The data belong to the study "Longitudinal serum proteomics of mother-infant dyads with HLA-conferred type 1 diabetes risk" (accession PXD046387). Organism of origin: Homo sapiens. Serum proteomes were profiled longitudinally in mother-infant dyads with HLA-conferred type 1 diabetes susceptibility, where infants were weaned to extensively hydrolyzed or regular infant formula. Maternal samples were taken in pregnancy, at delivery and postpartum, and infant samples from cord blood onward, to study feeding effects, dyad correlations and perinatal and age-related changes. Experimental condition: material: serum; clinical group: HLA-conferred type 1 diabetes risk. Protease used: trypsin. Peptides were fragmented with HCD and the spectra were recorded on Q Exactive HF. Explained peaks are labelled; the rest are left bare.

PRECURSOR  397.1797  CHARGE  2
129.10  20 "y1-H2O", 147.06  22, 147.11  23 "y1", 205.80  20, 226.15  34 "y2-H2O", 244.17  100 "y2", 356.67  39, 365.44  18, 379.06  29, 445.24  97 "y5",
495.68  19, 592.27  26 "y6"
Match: SNM[Oxidation]GGSPK (0.99)
PTMs: oxidation on M3
Calculated mass: 792.3436 Da
Precursor error: +1.6 ppm
Intensity explained: 67%
Cleavages seen: 4 of 7
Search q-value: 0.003
Protein: Complement C2 (C2, P06681)
Species: Homo sapiens
Measured neutral mass: 792.345 Da